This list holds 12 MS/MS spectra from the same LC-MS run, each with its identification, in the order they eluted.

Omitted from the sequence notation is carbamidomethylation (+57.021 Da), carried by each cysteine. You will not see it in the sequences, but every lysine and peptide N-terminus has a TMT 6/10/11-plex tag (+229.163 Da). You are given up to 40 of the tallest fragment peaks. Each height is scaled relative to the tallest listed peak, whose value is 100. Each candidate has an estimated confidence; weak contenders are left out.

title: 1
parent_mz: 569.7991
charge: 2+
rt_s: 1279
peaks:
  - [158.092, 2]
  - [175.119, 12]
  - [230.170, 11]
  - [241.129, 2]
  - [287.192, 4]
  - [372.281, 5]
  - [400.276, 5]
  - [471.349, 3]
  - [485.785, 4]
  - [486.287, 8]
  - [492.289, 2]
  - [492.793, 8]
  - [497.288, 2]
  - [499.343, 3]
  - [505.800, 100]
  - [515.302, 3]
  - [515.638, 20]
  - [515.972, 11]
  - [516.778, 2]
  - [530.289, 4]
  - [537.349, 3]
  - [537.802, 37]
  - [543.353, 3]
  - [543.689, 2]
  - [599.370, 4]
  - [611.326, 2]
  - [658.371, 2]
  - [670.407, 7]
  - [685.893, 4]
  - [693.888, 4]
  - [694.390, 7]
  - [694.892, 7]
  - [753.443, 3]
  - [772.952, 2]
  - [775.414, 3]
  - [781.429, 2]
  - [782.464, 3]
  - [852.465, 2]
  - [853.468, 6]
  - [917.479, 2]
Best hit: GIVGGGM[+15.9949]M[+15.9949]R, probability 0.90
Modifications: oxidation on M7 and oxidation on M8
Chemical formula: C43[13C]4H84N13[15N]O14S2
Bond coverage: 5 of 8
Neutral mass: 1137.584 Da
Peaks accounted for: [(158.092, "y1-NH3"), (175.119, "y1"), (230.170, "cleaved tag"), (287.192, "b1"), (372.281, "a2"), (400.276, "b2"), (471.349, "a3"), (499.343, "b3"), (537.802, "precursor-CH4SO^2"), (670.407, "b6"), (753.443, "b7-CH4SO")]

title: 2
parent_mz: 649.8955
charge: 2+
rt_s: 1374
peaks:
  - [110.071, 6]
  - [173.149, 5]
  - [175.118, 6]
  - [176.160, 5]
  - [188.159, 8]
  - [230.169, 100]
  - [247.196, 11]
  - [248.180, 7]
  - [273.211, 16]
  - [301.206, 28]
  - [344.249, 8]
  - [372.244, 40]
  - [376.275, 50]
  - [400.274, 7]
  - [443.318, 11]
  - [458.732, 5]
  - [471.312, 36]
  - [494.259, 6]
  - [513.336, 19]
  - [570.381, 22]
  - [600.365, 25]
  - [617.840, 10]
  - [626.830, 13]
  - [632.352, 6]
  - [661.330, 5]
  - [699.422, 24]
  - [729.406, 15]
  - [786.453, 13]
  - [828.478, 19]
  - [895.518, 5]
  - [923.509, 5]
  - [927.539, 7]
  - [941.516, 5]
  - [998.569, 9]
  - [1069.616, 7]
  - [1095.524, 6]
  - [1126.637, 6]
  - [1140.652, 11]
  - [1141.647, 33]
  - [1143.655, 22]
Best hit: AAVVESHK, probability 0.99
Modifications: only the fixed ones
Chemical formula: C52[13C]8H101N13[15N]2O16
Bond coverage: 7 of 7
Neutral mass: 1297.776 Da
Peaks accounted for: [(110.071, "imm. H"), (230.169, "cleaved tag"), (273.211, "a1"), (301.206, "b1"), (344.249, "a2"), (372.244, "b2"), (376.275, "y1"), (443.318, "a3"), (471.312, "b3"), (513.336, "y2"), (570.381, "b4"), (600.365, "y3"), (699.422, "b5"), (729.406, "y4"), (786.453, "b6"), (828.478, "y5"), (895.518, "a7"), (923.509, "b7"), (927.539, "y6")]

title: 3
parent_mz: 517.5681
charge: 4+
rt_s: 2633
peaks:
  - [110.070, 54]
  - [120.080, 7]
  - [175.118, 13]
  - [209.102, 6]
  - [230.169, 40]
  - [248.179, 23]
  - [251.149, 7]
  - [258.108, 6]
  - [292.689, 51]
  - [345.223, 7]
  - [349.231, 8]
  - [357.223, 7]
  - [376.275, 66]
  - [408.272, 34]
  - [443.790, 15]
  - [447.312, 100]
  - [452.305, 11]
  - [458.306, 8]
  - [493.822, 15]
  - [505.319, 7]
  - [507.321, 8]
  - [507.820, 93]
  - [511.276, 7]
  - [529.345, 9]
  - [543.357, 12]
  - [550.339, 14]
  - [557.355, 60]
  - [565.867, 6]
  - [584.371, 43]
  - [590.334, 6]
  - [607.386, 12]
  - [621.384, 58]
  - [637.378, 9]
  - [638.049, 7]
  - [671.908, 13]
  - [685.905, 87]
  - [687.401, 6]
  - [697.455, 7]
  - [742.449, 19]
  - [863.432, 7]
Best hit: KLDAQVQELHAK, probability 0.99
Modifications: only the fixed ones
Chemical formula: C84[13C]12H162N21[15N]3O25
Bond coverage: 9 of 11
Neutral mass: 2066.243 Da
Peaks accounted for: [(110.070, "imm. H"), (209.102, "int. HA"), (230.169, "cleaved tag"), (251.149, "int. LH"), (258.108, "int. QE"), (292.689, "y3^2"), (349.231, "y4^2"), (376.275, "y1"), (408.272, "b3^2"), (443.790, "b4^2"), (447.312, "y2"), (507.820, "b5^2"), (557.355, "b6^2"), (584.371, "y3"), (621.384, "b7^2"), (685.905, "b8^2"), (697.455, "y4"), (742.449, "b9^2")]

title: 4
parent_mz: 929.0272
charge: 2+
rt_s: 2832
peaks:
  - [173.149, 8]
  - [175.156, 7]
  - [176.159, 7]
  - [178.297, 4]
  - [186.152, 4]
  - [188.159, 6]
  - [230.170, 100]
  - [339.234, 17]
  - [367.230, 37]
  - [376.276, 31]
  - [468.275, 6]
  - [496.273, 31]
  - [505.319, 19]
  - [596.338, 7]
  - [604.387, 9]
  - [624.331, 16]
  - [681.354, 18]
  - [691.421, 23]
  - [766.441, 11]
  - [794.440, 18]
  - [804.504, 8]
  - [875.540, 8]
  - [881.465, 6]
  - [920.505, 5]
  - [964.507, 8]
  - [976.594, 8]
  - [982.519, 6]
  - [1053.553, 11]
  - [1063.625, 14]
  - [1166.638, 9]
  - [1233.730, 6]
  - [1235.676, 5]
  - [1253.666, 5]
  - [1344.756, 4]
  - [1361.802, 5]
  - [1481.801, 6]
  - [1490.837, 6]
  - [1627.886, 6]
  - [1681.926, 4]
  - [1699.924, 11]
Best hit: HEQGLSTALSVEK, probability 0.99
Modifications: only the fixed ones
Chemical formula: C75[13C]8H139N19[15N]2O26
Bond coverage: 12 of 12
Neutral mass: 1856.040 Da
Peaks accounted for: [(230.170, "cleaved tag"), (339.234, "a1"), (367.230, "b1"), (376.276, "y1"), (468.275, "a2"), (496.273, "b2"), (505.319, "y2"), (596.338, "a3"), (604.387, "y3"), (624.331, "b3"), (681.354, "b4"), (691.421, "y4"), (766.441, "a5"), (794.440, "b5"), (804.504, "y5"), (875.540, "y6"), (881.465, "b6"), (964.507, "b7-H2O"), (976.594, "y7"), (982.519, "b7"), (1053.553, "b8"), (1063.625, "y8"), (1166.638, "b9"), (1233.730, "y10"), (1253.666, "b10"), (1344.756, "y11-NH3"), (1490.837, "y12")]

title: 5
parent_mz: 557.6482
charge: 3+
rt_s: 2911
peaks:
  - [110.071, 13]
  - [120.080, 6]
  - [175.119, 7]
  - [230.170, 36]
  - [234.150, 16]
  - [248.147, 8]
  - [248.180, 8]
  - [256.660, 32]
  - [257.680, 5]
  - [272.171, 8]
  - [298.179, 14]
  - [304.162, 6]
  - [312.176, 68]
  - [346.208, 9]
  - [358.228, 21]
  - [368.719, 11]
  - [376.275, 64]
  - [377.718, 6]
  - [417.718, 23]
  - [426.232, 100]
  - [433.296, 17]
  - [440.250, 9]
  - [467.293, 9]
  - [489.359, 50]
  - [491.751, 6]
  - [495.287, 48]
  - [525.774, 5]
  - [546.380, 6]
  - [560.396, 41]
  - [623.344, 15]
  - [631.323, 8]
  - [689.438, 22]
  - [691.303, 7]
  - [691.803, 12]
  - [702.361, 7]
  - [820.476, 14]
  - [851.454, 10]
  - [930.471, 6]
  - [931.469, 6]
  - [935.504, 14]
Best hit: QHQLDMEALK, probability 0.99
Modifications: only the fixed ones
Chemical formula: C67[13C]8H125N17[15N]2O21S
Bond coverage: 9 of 9
Neutral mass: 1669.923 Da
Peaks accounted for: [(110.071, "imm. H"), (230.170, "cleaved tag"), (248.147, "b2^2"), (312.176, "b3^2"), (358.228, "b1"), (368.719, "b4^2"), (376.275, "y1"), (417.718, "b5-NH3^2"), (426.232, "b5^2"), (467.293, "a2"), (489.359, "y2"), (491.751, "b6^2"), (495.287, "b2"), (560.396, "y3"), (623.344, "b3"), (689.438, "y4"), (820.476, "y5"), (851.454, "b5"), (935.504, "y6")]

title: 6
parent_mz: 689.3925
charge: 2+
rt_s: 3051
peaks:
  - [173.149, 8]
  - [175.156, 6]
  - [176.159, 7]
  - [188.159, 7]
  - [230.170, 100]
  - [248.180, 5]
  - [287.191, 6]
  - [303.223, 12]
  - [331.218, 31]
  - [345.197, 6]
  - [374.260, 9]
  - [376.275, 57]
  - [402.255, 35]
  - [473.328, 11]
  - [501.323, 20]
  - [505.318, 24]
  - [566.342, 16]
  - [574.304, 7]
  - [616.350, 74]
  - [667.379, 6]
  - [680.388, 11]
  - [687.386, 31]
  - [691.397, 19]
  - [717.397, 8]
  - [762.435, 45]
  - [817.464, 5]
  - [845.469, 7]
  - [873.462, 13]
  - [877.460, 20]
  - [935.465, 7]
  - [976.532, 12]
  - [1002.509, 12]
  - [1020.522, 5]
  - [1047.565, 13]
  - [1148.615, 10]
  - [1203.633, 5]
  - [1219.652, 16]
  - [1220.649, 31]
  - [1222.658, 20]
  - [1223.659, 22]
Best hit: TAVDAWEK, probability 0.99
Modifications: only the fixed ones
Chemical formula: C57[13C]8H102N12[15N]2O18
Bond coverage: 7 of 7
Neutral mass: 1376.770 Da
Peaks accounted for: [(230.170, "cleaved tag"), (303.223, "a1"), (331.218, "b1"), (374.260, "a2"), (376.275, "y1"), (402.255, "b2"), (473.328, "a3"), (501.323, "b3"), (505.318, "y2"), (616.350, "b4"), (680.388, "precursor-H2O^2"), (687.386, "b5"), (691.397, "y3"), (762.435, "y4"), (845.469, "a6"), (873.462, "b6"), (877.460, "y5"), (976.532, "y6"), (1002.509, "b7"), (1047.565, "y7")]

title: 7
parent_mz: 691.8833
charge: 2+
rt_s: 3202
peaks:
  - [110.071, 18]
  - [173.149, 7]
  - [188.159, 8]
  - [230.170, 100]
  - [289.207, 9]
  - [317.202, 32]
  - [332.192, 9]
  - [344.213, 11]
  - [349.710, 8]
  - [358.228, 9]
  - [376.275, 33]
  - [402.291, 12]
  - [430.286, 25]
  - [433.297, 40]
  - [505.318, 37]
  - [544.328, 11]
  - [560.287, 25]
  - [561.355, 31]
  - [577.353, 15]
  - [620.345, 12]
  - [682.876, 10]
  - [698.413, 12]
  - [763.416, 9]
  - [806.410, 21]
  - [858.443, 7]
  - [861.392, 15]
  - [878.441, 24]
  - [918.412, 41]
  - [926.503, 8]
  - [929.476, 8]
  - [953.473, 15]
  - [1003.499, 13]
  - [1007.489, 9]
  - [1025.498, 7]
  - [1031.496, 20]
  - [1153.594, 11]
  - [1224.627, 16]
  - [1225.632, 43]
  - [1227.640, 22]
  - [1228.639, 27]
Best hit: SLFGEDEK, probability 0.99
Modifications: only the fixed ones
Chemical formula: C56[13C]8H101N11[15N]2O20
Bond coverage: 6 of 7
Neutral mass: 1381.752 Da
Peaks accounted for: [(230.170, "cleaved tag"), (289.207, "a1"), (317.202, "b1"), (376.275, "y1"), (402.291, "a2"), (430.286, "b2"), (505.318, "y2"), (577.353, "b3"), (620.345, "y3"), (682.876, "precursor-H2O^2"), (763.416, "b5"), (806.410, "y5"), (878.441, "b6"), (953.473, "y6"), (1007.489, "b7")]

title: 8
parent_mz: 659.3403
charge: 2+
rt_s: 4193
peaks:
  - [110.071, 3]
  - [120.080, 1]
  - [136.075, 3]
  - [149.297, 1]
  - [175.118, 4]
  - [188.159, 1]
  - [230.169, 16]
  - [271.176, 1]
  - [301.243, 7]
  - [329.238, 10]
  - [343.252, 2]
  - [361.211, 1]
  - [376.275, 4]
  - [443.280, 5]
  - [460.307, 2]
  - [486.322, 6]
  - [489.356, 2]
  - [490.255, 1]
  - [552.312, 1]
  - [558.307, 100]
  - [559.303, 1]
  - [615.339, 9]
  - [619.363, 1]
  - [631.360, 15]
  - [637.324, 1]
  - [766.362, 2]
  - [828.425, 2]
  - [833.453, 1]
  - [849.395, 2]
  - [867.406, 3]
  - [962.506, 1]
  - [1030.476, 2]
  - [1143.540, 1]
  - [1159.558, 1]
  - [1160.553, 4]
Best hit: MEFETYLR, probability 0.90
Modifications: only the fixed ones
Chemical formula: C57[13C]4H93N12[15N]O17S
Bond coverage: 7 of 7
Neutral mass: 1316.666 Da
Peaks accounted for: [(120.080, "imm. F"), (136.075, "imm. Y"), (175.118, "y1"), (230.169, "cleaved tag"), (271.176, "y2-NH3"), (361.211, "b1"), (490.255, "b2"), (552.312, "y4"), (637.324, "b3"), (766.362, "b4"), (828.425, "y6"), (849.395, "b5-H2O"), (867.406, "b5"), (1030.476, "b6"), (1143.540, "b7")]

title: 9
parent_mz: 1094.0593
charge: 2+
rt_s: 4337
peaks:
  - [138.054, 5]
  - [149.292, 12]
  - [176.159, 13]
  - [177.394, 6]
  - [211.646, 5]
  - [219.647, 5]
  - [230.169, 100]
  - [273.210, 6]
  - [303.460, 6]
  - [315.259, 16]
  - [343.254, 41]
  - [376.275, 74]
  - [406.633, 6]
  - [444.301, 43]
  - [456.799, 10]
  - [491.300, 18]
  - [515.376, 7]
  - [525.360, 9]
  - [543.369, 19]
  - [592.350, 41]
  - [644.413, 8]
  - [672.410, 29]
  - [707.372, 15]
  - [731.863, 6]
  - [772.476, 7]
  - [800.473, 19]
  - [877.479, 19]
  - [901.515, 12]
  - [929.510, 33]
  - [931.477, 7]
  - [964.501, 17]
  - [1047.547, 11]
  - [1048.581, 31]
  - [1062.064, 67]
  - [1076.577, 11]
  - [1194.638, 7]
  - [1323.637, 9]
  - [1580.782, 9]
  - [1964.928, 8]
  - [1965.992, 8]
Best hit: LTVEQEFM[+15.9949]SGIDTDK, probability 0.90
Modifications: oxidation on M8
Chemical formula: C89[13C]8H157N19[15N]2O33S
Bond coverage: 13 of 14
Neutral mass: 2186.104 Da
Peaks accounted for: [(230.169, "cleaved tag"), (315.259, "a1"), (343.254, "b1"), (376.275, "y1"), (444.301, "b2"), (491.300, "y2"), (515.376, "a3"), (525.360, "b3-H2O"), (543.369, "b3"), (592.350, "y3"), (644.413, "a4"), (672.410, "b4"), (707.372, "y4"), (772.476, "a5"), (800.473, "b5"), (877.479, "y6"), (901.515, "a6"), (929.510, "b6"), (964.501, "y7"), (1047.547, "y8-CH4SO"), (1048.581, "a7"), (1062.064, "precursor-CH4SO^2"), (1076.577, "b7")]

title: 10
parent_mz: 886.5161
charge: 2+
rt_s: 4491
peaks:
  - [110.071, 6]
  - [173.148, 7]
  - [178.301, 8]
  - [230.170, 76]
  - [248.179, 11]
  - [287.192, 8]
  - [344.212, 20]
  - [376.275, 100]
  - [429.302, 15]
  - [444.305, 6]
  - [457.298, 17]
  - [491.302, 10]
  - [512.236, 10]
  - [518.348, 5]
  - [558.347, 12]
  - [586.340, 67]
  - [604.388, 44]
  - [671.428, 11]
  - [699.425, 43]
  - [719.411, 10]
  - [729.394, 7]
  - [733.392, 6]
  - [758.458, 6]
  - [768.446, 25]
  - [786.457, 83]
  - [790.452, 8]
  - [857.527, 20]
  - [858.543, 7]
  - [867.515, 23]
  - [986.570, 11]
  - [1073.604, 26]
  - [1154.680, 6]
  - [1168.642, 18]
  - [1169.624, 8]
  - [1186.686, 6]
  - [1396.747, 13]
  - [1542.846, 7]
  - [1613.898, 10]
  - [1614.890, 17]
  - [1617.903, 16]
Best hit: GGLEISVPADLDK, probability 0.99
Modifications: only the fixed ones
Chemical formula: C73[13C]8H136N16[15N]2O25
Bond coverage: 11 of 12
Neutral mass: 1771.018 Da
Peaks accounted for: [(230.170, "cleaved tag"), (287.192, "b1"), (344.212, "b2"), (376.275, "y1"), (429.302, "a3"), (457.298, "b3"), (491.302, "y2"), (512.236, "int. PADLD"), (558.347, "a4"), (586.340, "b4"), (604.388, "y3"), (671.428, "a5"), (699.425, "b5"), (719.411, "y4"), (758.458, "a6"), (768.446, "b6-H2O"), (786.457, "b6"), (790.452, "y5"), (867.515, "b7-H2O"), (986.570, "y7"), (1073.604, "y8"), (1168.642, "b10"), (1186.686, "y9"), (1396.747, "b12")]

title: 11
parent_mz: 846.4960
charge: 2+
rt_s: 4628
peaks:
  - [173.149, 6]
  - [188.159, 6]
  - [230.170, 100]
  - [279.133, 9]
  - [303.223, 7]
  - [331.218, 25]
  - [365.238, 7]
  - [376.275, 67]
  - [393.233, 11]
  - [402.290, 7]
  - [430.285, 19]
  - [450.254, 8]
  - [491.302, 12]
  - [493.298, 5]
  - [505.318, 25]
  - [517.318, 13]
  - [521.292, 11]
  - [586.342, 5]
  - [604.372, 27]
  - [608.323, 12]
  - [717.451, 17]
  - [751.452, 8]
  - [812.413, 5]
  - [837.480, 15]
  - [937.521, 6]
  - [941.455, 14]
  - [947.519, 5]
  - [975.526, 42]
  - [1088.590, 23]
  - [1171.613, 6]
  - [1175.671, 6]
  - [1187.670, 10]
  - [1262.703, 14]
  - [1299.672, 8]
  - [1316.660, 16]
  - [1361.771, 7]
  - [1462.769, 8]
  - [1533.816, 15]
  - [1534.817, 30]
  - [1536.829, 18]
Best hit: TVSSLEEIVEK, probability 0.99
Modifications: only the fixed ones
Chemical formula: C69[13C]8H132N14[15N]2O25
Bond coverage: 6 of 10
Neutral mass: 1690.977 Da
Peaks accounted for: [(230.170, "cleaved tag"), (303.223, "a1"), (331.218, "b1"), (376.275, "y1"), (402.290, "a2"), (430.285, "b2"), (505.318, "y2"), (517.318, "b3"), (586.342, "b4-H2O"), (947.519, "a7"), (975.526, "b7"), (1175.671, "y8"), (1187.670, "b9"), (1262.703, "y9"), (1361.771, "y10")]
Likely also present: YGASFGEFIDK/2 at m/z 846.45, with b2 450.254, y2 491.302, b3 521.292, b4 608.323, y4 751.452, b6 812.413, y6 937.521, b7 941.455, y8 1171.613, y10 1299.672

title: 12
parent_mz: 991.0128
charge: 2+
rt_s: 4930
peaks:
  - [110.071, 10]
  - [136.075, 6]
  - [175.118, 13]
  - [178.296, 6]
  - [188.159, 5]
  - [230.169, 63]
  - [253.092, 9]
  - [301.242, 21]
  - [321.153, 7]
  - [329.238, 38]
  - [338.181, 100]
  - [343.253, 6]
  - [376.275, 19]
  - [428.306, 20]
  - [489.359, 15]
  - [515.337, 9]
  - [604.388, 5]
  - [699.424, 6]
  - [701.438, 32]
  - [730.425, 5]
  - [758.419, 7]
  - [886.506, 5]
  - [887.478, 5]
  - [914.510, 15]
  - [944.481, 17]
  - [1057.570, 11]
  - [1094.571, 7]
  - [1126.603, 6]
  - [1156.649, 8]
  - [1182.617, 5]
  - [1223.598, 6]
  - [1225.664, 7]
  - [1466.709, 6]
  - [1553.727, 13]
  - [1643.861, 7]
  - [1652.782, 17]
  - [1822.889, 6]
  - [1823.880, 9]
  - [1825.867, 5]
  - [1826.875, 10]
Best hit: VVSGGEEGLVSVWDYR, probability 0.99
Modifications: only the fixed ones
Chemical formula: C86[13C]4H138N21[15N]O28
Bond coverage: 10 of 15
Neutral mass: 1980.011 Da
Peaks accounted for: [(136.075, "imm. Y"), (175.118, "y1"), (230.169, "cleaved tag"), (301.242, "a1"), (321.153, "y2-NH3"), (329.238, "b1"), (338.181, "y2"), (428.306, "b2"), (515.337, "b3"), (730.425, "a6"), (758.419, "b6"), (887.478, "b7"), (944.481, "b8"), (1057.570, "b9"), (1094.571, "y9"), (1156.649, "b10"), (1223.598, "y10"), (1225.664, "b11-H2O"), (1466.709, "y13"), (1553.727, "y14"), (1643.861, "b14"), (1652.782, "y15")]

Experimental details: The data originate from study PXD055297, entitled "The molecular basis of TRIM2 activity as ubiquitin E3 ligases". Organisms in this study: Homo sapiens and Mus musculus. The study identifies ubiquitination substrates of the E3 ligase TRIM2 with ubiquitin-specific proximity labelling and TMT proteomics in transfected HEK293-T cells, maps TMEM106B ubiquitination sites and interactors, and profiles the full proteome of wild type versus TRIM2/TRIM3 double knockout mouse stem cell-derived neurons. The digestion used trypsin. Fragmentation technique: HCD.